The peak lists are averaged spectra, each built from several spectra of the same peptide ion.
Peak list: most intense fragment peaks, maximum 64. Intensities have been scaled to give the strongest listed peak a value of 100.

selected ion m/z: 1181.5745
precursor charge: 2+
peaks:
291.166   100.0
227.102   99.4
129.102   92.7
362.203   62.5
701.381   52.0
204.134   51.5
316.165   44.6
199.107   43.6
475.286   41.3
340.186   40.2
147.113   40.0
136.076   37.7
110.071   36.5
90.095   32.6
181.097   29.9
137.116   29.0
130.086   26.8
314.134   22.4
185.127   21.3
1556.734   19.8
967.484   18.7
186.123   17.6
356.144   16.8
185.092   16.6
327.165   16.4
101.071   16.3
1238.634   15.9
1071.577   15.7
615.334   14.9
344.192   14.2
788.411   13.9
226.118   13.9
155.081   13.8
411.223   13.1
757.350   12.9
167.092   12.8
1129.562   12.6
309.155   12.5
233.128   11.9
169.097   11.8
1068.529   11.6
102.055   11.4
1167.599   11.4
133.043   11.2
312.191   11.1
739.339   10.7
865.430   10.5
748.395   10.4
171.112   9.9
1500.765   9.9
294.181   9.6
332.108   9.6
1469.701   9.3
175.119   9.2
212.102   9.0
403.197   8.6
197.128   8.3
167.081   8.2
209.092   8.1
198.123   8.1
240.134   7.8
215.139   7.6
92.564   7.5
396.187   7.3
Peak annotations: y1 +K = 147.113; y2 +G = 204.134; y3 +S = 291.166; y4 +A = 362.203; y5 +L = 475.286; y7 +PE = 701.381; y8 +S = 788.411; y15 = 1500.765; y1-H2O = 129.102; y1-NH3 = 130.086; y2-H2O = 186.123; y4-H2O = 344.192; b14-H2O = 1556.734; a2 = 233.128; internal-PLT-H2O = 294.181; internal-PTQ-H2O = 309.155; internal-PLT = 312.191; internal-SPE = 314.134; internal-PTQ = 327.165; internal-PEL = 340.186; internal-PELA = 411.223; imm Q = 101.071; imm E = 102.055; imm C(cam) = 133.043; imm Y = 136.076
Suggested sequence: YPTQSPM[+57.0215]PLTVAC[+57.0215]ASPELASGK, 90%
Modified residues: carbamidomethylation on M7 and carbamidomethylation on C13
Formula: C102H164N26O34S2
Calculated mass: 2361.1345 Da
Source protein: Ribonuclease E (rne, P21513)
Residues: 820-841
Order not fixed by the main ion series: Y1-M7, P8-A14, P16-E17

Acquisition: The sample material stems from Escherichia coli. Tandem mass spectra were obtained by HCD.